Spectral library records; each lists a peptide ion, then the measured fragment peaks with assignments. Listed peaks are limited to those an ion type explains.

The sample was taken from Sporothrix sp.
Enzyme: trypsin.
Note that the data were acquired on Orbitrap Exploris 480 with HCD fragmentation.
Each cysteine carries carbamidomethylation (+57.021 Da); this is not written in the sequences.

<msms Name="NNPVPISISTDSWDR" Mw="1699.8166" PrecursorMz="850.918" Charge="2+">
<peakList>
<ion mz="159.092" intensity="0.05" annotation="imm W"/>
<ion mz="169.134" intensity="0.27" annotation="int. PV-CO"/>
<ion mz="175.119" intensity="0.21" annotation="y_1"/>
<ion mz="183.149" intensity="0.19" annotation="int. PI-CO"/>
<ion mz="197.128" intensity="0.09" annotation="int. PV"/>
<ion mz="211.144" intensity="0.10" annotation="int. PI"/>
<ion mz="212.067" intensity="0.10" annotation="b_2-NH3"/>
<ion mz="212.103" intensity="0.05" annotation="int. NP"/>
<ion mz="229.093" intensity="0.32" annotation="b_2"/>
<ion mz="309.119" intensity="0.10" annotation="b_3-NH3"/>
<ion mz="311.173" intensity="0.05" annotation="int. NPV"/>
<ion mz="326.147" intensity="0.28" annotation="b_3"/>
<ion mz="397.217" intensity="0.12" annotation="a_4"/>
<ion mz="408.187" intensity="0.09" annotation="b_4-NH3"/>
<ion mz="425.215" intensity="0.06" annotation="b_4"/>
<ion mz="563.260" intensity="0.13" annotation="y_4"/>
<ion mz="638.814" intensity="0.10" annotation="y_11++"/>
<ion mz="866.359" intensity="0.12" annotation="y_7"/>
<ion mz="979.457" intensity="0.05" annotation="y_8"/>
<ion mz="1066.483" intensity="0.16" annotation="y_9"/>
<ion mz="1259.605" intensity="0.05" annotation="y_11-NH3"/>
<ion mz="1276.618" intensity="1.00" annotation="y_11"/>
<ion mz="1472.733" intensity="0.09" annotation="y_13"/>
</peakList>
</msms>
Match probability: 99%

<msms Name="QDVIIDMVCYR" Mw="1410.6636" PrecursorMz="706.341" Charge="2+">
<peakList>
<ion mz="136.076" intensity="1.00" annotation="imm Y"/>
<ion mz="175.119" intensity="0.64" annotation="y_1"/>
<ion mz="216.098" intensity="0.44" annotation="a_2"/>
<ion mz="226.083" intensity="0.29" annotation="b_2-H2O"/>
<ion mz="244.093" intensity="0.66" annotation="b_2"/>
<ion mz="325.149" intensity="0.34" annotation="b_3-H2O"/>
<ion mz="343.162" intensity="0.57" annotation="b_3"/>
<ion mz="597.280" intensity="0.21" annotation="y_4"/>
<ion mz="697.336" intensity="0.24" annotation="precursor-H2O++"/>
<ion mz="728.323" intensity="0.55" annotation="y_5"/>
<ion mz="843.345" intensity="0.75" annotation="y_6"/>
<ion mz="956.438" intensity="0.98" annotation="y_7"/>
<ion mz="1069.513" intensity="0.58" annotation="y_8"/>
<ion mz="1168.585" intensity="0.27" annotation="y_9"/>
</peakList>
</msms>
Match probability: 99%